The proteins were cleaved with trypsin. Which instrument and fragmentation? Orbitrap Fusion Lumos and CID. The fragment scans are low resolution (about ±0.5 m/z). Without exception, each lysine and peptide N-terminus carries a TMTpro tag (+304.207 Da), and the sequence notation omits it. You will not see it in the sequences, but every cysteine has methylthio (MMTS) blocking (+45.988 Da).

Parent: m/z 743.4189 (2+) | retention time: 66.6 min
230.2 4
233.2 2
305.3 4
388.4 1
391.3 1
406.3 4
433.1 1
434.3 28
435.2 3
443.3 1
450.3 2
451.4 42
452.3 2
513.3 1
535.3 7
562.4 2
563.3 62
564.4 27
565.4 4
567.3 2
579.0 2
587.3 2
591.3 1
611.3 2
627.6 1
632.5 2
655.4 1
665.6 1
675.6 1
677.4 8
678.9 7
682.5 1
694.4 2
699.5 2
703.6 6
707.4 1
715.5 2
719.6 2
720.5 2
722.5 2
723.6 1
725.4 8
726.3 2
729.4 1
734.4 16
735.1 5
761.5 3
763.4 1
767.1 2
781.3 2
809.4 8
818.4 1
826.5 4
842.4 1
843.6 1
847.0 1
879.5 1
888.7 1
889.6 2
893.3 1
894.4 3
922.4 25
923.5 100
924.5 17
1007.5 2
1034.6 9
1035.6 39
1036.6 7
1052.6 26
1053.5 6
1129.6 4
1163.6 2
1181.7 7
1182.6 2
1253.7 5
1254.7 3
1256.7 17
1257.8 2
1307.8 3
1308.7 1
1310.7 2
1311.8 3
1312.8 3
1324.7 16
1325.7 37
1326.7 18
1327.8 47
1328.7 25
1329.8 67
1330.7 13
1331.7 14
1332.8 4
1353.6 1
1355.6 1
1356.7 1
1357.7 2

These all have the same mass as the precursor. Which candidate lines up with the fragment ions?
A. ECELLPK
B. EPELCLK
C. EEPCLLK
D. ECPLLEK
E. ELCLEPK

The answer is C. Looking at matched b and y ions, we get 5 for A, 7 for B, 10 for C, 5 for D and 6 for E.

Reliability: 0.95
Annotation: y_1 451.4; y_2 564.4; y_3 677.4; y_4 826.5; y_5 923.5; y_6 1052.6; b_1 434.3; b_2 563.3; b_4 809.4; b_5 922.4; b_6 1035.6; y_6-H2O 1034.6; a_1 406.3; a_2 535.3; a_5 894.4; a_6 1007.5; precursor-H2O 2+ 734.4; b_1 isotope 435.2; y_1 isotope 452.3; y_2 isotope 565.4; y_5 isotope 924.5; b_6 isotope 1036.6; y_6 isotope 1053.5